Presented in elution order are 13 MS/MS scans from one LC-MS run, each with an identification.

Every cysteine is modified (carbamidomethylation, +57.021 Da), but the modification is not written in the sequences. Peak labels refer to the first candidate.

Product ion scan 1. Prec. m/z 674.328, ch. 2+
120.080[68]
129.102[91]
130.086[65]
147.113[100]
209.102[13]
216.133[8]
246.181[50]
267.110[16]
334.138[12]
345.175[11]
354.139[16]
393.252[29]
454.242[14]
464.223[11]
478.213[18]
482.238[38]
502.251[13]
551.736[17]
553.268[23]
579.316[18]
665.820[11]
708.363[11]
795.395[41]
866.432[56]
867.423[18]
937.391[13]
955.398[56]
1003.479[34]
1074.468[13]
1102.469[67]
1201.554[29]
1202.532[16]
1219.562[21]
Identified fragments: 120.080 is imm. F; 129.102 is y1-H2O; 130.086 is y1-NH3; 147.113 is y1; 209.102 is internal HA; 216.133 is b2; 246.181 is y2; 267.110 is internal EH; 334.138 is internal GEF; 345.175 is b3; 354.139 is internal SEH; 393.252 is y3; 454.242 is a4; 464.223 is b4-H2O; 478.213 is b9++; 482.238 is b4; 502.251 is y9++; 551.736 is b10++; 553.268 is b5; 579.316 is y5; 665.820 is p-NH3++; 708.363 is y6; 795.395 is y7; 866.432 is y8; 937.391 is b9-H2O; 955.398 is b9; 1003.479 is y9; 1102.469 is b10; 1201.554 is b11; 1202.532 is y11-NH3; 1219.562 is y11
Assignment: KSEHASEGEFVK 99%
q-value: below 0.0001
Protein: Basigin (Bsg, P26453)
Organism: Rattus norvegicus

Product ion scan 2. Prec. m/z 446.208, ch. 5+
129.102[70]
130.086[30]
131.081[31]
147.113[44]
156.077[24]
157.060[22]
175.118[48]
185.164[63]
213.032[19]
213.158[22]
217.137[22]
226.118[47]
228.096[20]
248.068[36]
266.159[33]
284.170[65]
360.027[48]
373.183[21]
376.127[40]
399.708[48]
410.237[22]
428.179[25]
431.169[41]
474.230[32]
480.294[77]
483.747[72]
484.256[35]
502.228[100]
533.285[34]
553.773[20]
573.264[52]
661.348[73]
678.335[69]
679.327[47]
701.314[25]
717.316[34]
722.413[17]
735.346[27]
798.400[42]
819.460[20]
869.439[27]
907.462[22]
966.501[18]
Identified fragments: 129.102 is y1-H2O; 130.086 is y1-NH3; 147.113 is y1; 248.068 is b2; 266.159 is y2-H2O; 284.170 is y2; 376.127 is b4; 428.179 is internal PQSD; 480.294 is y4; 701.314 is internal PQHNHS; 717.316 is b7; 907.462 is y8
Assignment: SCAGMIPQHNHSPQSDPVHK 90%
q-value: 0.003
Protein: Ferric-chelate reductase 1 (Frrs1, A0A8I6A9S0)
Organism: Rattus norvegicus

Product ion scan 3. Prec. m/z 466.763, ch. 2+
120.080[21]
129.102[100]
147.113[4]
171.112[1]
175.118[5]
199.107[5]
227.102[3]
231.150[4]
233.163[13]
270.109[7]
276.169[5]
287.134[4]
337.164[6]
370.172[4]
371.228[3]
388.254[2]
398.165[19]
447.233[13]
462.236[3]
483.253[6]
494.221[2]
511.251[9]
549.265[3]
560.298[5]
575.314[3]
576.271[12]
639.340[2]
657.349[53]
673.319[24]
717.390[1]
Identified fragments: 120.080 is imm. F; 129.102 is y1-H2O; 147.113 is y1; 276.169 is b2; 337.164 is b6++; 371.228 is y3-NH3; 388.254 is y3; 398.165 is internal PGDQ; 560.298 is y5; 639.340 is y6-H2O; 657.349 is y6; 673.319 is b6
Assignment: FKPGDQIK 99%
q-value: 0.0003
Protein: Ferric-chelate reductase 1 (Frrs1, A0A8I6A9S0)
Organism: Rattus norvegicus

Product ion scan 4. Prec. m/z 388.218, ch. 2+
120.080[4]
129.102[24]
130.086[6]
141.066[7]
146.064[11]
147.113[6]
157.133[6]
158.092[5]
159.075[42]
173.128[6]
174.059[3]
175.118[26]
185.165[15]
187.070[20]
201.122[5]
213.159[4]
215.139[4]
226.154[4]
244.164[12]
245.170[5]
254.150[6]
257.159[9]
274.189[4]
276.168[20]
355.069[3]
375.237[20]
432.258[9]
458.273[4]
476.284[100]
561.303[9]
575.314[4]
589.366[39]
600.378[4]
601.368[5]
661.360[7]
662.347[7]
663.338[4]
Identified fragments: 158.092 is y1-NH3; 159.075 is a2; 173.128 is internal TV-CO; 175.118 is y1; 187.070 is b2; 201.122 is internal TV; 215.139 is internal IT; 257.159 is y2-NH3; 274.189 is y2; 375.237 is y3; 458.273 is y4-H2O; 476.284 is y4; 589.366 is y5
Assignment: DAITTVR 98%
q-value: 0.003

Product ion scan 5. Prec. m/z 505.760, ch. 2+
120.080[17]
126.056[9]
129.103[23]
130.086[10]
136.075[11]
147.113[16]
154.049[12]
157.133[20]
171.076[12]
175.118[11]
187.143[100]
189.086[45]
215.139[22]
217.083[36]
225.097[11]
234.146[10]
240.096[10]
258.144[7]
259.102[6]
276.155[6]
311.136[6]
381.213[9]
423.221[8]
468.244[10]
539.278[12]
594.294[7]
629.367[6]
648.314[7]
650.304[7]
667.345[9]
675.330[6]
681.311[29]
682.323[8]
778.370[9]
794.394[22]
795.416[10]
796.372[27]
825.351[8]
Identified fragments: 120.080 is imm. F; 129.103 is y1-H2O; 130.086 is y1-NH3; 147.113 is y1; 187.143 is a2; 215.139 is b2; 234.146 is y2; 381.213 is y3; 468.244 is y4; 539.278 is y5; 650.304 is y6-NH3; 667.345 is y6; 778.370 is y7-H2O; 796.372 is y7
Assignment: TLEQASFSK 99%
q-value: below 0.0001
Protein: Methyltransferase like 7A, isoform CRA_a (Mettl7a, A6KCI6)
Organism: Rattus norvegicus

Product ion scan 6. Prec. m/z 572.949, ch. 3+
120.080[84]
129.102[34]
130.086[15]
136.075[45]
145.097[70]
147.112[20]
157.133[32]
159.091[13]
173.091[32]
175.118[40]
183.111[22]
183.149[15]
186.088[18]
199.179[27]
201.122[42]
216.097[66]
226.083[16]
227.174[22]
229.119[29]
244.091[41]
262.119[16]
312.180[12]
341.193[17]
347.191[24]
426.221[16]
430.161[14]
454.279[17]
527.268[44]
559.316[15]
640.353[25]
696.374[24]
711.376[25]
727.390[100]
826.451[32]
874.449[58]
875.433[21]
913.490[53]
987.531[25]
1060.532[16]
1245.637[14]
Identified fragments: 120.080 is imm. F; 175.118 is y1; 201.122 is a2; 229.119 is b2; 312.180 is y2; 426.221 is y3; 430.161 is internal DDQA; 527.268 is y4; 640.353 is y5; 727.390 is y6; 826.451 is y7; 913.490 is y8; 1245.637 is y11
Assignment: LDDQANFSVSLTNHR 99%
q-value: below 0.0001

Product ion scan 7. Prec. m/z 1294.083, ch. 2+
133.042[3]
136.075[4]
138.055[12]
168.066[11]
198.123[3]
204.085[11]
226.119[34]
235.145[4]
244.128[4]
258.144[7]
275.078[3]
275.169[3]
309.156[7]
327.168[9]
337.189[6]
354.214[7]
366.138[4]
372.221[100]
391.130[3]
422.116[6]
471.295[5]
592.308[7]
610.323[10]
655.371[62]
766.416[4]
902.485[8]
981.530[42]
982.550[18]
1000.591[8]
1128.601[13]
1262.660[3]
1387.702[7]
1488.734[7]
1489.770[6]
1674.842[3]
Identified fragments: 133.042 is imm. C(cam); 136.075 is imm. Y; 198.123 is internal QP-CO; 226.119 is internal QP; 235.145 is a2; 258.144 is y2-NH3; 275.078 is internal CN; 275.169 is y2; 354.214 is y3-H2O; 372.221 is y3; 422.116 is internal CNM(+15.99); 471.295 is y4; 655.371 is y6; 766.416 is y7-NH3; 981.530 is y9; 1128.601 is y10; 1387.702 is y12; 1488.734 is y13
Assignment: VYCNM(+15.99)ETGQTCVFPTQPSVPQK 90%
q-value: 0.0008
Protein: Collagen alpha-1(I) chain (Col1a1, P02454)
Organism: Rattus norvegicus

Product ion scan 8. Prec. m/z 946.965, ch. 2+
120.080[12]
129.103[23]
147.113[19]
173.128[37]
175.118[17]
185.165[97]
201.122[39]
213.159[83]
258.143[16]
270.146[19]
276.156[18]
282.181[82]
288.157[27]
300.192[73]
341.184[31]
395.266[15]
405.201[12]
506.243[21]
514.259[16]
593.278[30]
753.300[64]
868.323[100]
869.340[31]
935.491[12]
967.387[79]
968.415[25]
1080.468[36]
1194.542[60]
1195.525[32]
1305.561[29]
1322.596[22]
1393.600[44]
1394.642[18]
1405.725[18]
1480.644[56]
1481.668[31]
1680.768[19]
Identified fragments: 129.103 is y1-H2O; 147.113 is y1; 173.128 is internal SL-CO; 185.165 is a2; 201.122 is internal SL; 213.159 is b2; 258.143 is y2-H2O; 270.146 is internal SLS-H2O; 276.156 is y2; 282.181 is b3-H2O; 288.157 is internal SLS; 300.192 is b3; 395.266 is b4-H2O; 405.201 is y3; 506.243 is y4; 593.278 is y5; 753.300 is y6; 868.323 is y7; 967.387 is y8; 1080.468 is y9; 1194.542 is y10; 1305.561 is y11-NH3; 1322.596 is y11; 1393.600 is y12; 1480.644 is y13; 1680.768 is y15
Assignment: LVSLSAQNLVDCSTEEK 99%
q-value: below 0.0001
Protein: Cathepsin S (Ctss, Q02765)
Organism: Rattus norvegicus

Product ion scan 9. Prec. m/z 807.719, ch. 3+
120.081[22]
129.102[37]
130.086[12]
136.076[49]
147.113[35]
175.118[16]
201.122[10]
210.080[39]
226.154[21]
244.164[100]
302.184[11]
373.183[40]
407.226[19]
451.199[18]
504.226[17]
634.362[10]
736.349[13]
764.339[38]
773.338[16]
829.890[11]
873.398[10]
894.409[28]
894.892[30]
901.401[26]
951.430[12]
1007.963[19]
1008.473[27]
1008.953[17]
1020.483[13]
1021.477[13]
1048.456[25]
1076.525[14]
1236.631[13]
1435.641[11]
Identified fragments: 120.081 is imm. F; 129.102 is y1-H2O; 130.086 is y1-NH3; 136.076 is imm. Y; 147.113 is y1; 201.122 is internal SL; 226.154 is y2-H2O; 244.164 is y2; 373.183 is b3; 407.226 is y3; 451.199 is b7++; 504.226 is b4; 634.362 is y5; 736.349 is a6; 764.339 is b6; 773.338 is b12++; 829.890 is b13++; 873.398 is a7; 894.409 is b14++; 901.401 is b7; 1007.963 is b16++; 1008.473 is b16++ iso1; 1048.456 is b8; 1236.631 is y10
Assignment: RTDMPYHFHCSLLELNYPK 99%
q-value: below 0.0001

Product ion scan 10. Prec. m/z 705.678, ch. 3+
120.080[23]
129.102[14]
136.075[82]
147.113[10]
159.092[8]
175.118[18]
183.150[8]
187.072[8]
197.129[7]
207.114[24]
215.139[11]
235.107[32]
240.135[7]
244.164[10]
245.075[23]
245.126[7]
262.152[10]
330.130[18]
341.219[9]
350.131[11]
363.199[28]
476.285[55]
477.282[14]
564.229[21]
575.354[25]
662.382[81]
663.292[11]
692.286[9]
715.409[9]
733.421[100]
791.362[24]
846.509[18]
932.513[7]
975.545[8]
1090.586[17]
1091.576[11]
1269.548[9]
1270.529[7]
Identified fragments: 136.075 is imm. Y; 175.118 is y1; 187.072 is internal AD; 197.129 is internal LT-H2O; 207.114 is a2; 215.139 is internal LT; 235.107 is b2; 245.075 is internal DE; 245.126 is y2-NH3; 262.152 is y2; 330.130 is internal VDD; 363.199 is y3; 476.285 is y4; 564.229 is b5; 575.354 is y5; 662.382 is y6; 663.292 is b6; 715.409 is y7-H2O; 733.421 is y7; 791.362 is b7; 846.509 is y8; 975.545 is y9; 1090.586 is y10; 1269.548 is b11
Assignment: YAVDDVQYADEIASVLTSR 99%
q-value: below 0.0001
Protein: Xaa-Pro dipeptidase (Pepd, Q5I0D7)
Organism: Rattus norvegicus

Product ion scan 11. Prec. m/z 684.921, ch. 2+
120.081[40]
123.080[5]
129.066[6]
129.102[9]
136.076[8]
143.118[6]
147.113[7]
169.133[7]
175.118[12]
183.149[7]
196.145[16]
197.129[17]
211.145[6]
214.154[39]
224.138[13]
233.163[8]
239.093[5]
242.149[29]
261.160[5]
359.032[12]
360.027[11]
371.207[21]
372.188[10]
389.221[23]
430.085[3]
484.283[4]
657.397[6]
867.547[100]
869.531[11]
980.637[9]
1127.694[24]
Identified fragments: 120.081 is imm. F; 175.118 is y1; 183.149 is internal IP-CO; 211.145 is internal IP; 214.154 is a2; 224.138 is b2-H2O; 233.163 is internal IF-CO; 242.149 is b2; 261.160 is internal IF; 371.207 is b3-H2O; 372.188 is b3-NH3; 389.221 is b3; 484.283 is b4-H2O; 657.397 is y6; 867.547 is y8; 980.637 is y9; 1127.694 is y10
Assignment: QIFIPILQGLAR 90%
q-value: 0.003

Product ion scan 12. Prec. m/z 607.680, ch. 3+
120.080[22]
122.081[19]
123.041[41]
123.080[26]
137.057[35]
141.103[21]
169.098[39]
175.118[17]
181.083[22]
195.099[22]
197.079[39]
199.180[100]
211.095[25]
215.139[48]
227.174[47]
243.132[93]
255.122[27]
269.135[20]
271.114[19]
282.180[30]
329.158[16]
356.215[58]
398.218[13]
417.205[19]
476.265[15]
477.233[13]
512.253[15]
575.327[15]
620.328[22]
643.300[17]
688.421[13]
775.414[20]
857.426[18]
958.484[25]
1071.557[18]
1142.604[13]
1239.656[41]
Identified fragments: 199.180 is a2; 227.174 is b2; 282.180 is internal LPA; 356.215 is b3; 398.218 is y3; 512.253 is y4; 620.328 is y11++; 643.300 is y5; 857.426 is y7; 958.484 is y8; 1071.557 is y9; 1142.604 is y10; 1239.656 is y11
Assignment: ILELLPALTTLMNHNK 99%
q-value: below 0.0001
Protein: Fibrillin-1 (Fbn1, A6HPX0)
Organism: Rattus norvegicus

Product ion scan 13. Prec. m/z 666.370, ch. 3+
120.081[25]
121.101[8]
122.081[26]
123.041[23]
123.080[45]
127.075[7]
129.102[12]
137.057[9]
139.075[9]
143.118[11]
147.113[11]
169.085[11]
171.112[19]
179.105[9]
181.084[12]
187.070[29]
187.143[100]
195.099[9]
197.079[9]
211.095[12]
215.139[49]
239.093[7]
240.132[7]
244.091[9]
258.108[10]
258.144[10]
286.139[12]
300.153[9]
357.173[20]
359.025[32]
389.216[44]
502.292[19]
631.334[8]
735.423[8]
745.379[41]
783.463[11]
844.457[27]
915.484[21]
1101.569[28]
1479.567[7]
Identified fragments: 129.102 is y1-H2O; 143.118 is internal LG-CO; 147.113 is y1; 171.112 is internal LG; 187.070 is internal GE; 187.143 is a2; 215.139 is b2; 244.091 is internal NE; 258.108 is internal GEA; 258.144 is y2-NH3; 286.139 is internal GEV; 300.153 is internal LGE; 389.216 is y3; 502.292 is y4; 631.334 is y5; 745.379 is y6; 783.463 is b8; 844.457 is y7; 915.484 is y8; 1101.569 is y10
Assignment: TLLGEVVALGEAVNELNQK 99%
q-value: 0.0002

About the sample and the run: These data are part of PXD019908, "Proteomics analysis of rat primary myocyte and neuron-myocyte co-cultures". The specimen is from Rattus norvegicus. The digesting enzyme was trypsin. Measurements were performed with Q Exactive as the instrument.